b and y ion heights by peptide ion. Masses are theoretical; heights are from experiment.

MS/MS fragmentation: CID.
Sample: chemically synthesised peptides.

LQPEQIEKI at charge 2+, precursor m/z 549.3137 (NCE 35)
'242.150': 30.0 b2
'260.197': 3.0 y2
'389.239': 1.0 y3
'428.742': 12.0 y7²⁺
'483.766': 21.0 b8²⁺
'492.772': 6.0 y8²⁺
'709.388': 1.0 b6
'838.430': 8.0 b7
'856.477': 100.0 y7
'966.525': 2.0 b8

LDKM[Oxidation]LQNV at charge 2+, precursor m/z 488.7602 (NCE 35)
'229.118': 17.0 b2
'232.129': 39.0 y2
'357.213': 6.0 b3
'360.188': 16.0 y3
'373.199': 7.0 b6²⁺
'374.705': 5.0 y6²⁺
'430.221': 100.0 b7²⁺
'432.218': 2.0 y7²⁺
'473.272': 10.0 y4
'504.249': 7.0 b4
'617.333': 31.0 b5
'620.307': 8.0 y5
'745.391': 79.0 b6
'748.402': 41.0 y6
'859.434': 7.0 b7
'863.429': 12.0 y7

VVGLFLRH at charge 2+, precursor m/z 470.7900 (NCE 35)
'156.077': 39.0 y1
'199.144': 23.0 b2
'256.166': 19.0 b3
'286.669': 5.0 y4²⁺
'312.178': 13.0 y2
'343.211': 3.0 y5²⁺
'369.250': 13.0 b4
'371.722': 81.0 y6²⁺
'393.255': 3.0 b7²⁺
'421.256': 37.0 y7²⁺
'425.262': 31.0 y3
'516.318': 6.0 b5
'572.330': 73.0 y4
'629.402': 20.0 b6
'685.414': 9.0 y5
'742.436': 100.0 y6
'785.503': 44.0 b7
'841.504': 3.0 y7

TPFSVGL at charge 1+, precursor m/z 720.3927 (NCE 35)
'288.192': 7.5 y3
'346.176': 37.5 b3
'375.224': 5.0 y4
'433.208': 45.0 b4
'522.292': 20.0 y5
'532.277': 100.0 b5
'589.298': 37.5 b6
'619.345': 12.5 y6

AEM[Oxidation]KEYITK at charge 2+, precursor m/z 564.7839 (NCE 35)
'201.087': 7.0 b2
'248.160': 16.0 y2
'348.122': 3.0 b3
'361.245': 7.0 y3
'391.226': 1.0 y6²⁺
'441.207': 4.0 b7²⁺
'464.744': 100.0 y7²⁺
'476.217': 2.0 b4
'524.308': 41.0 y4
'529.265': 10.0 y8²⁺
'605.260': 8.0 b5
'653.350': 14.0 y5
'768.323': 3.0 b6
'781.445': 9.0 y6
'881.407': 20.0 b7
'928.481': 11.0 y7
'982.455': 10.0 b8

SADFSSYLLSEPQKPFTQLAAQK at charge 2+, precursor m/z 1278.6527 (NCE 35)
'417.246': 3.0 y4
'530.330': 3.0 y5
'658.388': 3.0 y6
'678.885': 1.0 y12²⁺
'758.299': 3.0 b7
'759.436': 4.0 y7
'825.904': 2.0 b15²⁺
'843.465': 2.0 y15²⁺
'871.383': 7.0 b8
'900.007': 2.0 y16²⁺
'949.962': 1.0 b17²⁺
'981.538': 5.0 y17²⁺
'984.467': 7.0 b9
'1003.557': 39.0 y9
'1025.054': 5.0 y18²⁺
'1068.570': 4.0 y19²⁺
'1070.533': 3.0 b19²⁺
'1071.499': 4.0 b10
'1131.652': 9.0 y10
'1142.105': 24.0 y20²⁺
'1199.618': 6.0 y21²⁺
'1200.542': 3.0 b11
'1205.600': 1.0 b22²⁺
'1235.137': 2.0 y22²⁺
'1259.711': 2.0 y11
'1356.763': 100.0 y12
'1425.653': 2.0 b13
'1485.806': 14.0 y13
'1553.748': 2.0 b14
'1572.838': 37.0 y14
'1685.922': 18.0 y15
'1797.869': 1.0 b16
'1799.006': 8.0 y16

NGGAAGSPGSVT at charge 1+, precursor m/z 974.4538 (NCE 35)
'460.240': 100.0 y5
'515.221': 8.5 b7
'547.272': 11.3 y6
'604.294': 9.9 y7
'612.274': 1.4 b8
'669.295': 2.8 b9
'675.331': 12.7 y8
'746.368': 4.2 y9
'756.327': 21.1 b10
'803.389': 2.8 y10
'855.396': 91.6 b11
'860.411': 7.0 y11